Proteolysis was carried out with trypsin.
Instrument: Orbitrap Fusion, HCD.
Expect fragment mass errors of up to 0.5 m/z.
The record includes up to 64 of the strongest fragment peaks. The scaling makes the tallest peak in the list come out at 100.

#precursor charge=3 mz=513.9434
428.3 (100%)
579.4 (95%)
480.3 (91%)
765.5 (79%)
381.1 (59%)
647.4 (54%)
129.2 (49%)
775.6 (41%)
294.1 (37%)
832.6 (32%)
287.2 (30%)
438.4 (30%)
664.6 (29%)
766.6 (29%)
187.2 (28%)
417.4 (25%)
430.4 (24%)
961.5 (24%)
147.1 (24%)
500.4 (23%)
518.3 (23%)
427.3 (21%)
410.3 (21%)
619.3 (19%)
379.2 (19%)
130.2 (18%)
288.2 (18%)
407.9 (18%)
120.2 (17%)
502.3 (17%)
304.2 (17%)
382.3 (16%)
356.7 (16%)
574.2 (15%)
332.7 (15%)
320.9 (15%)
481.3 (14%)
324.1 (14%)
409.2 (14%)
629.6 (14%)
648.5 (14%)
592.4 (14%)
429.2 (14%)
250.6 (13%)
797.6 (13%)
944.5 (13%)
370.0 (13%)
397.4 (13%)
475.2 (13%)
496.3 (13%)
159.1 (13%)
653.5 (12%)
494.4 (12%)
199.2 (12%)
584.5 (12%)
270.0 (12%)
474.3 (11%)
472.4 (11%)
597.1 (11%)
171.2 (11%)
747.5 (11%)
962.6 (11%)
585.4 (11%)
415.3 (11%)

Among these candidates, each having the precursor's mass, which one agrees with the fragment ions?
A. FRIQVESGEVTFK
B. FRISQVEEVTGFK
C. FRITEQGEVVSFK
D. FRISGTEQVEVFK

Answer: C

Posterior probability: 99%
Peak assignments: 129.2 [y1-H2O] | 147.1 [y1] | 287.2 [b2-NH3] | 294.1 [y2] | 304.2 [b2] | 381.1 [y3] | 382.3 [y3 M+1] | 417.4 [b3] | 480.3 [y4] | 500.4 [b4-H2O] | 518.3 [b4] | 579.4 [y5] | 647.4 [b5] | 648.5 [b5 M+1] | 765.5 [y7] | 766.6 [y7 M+1] | 775.6 [b6] | 832.6 [b7] | 961.5 [b8] | 962.6 [b8 M+1]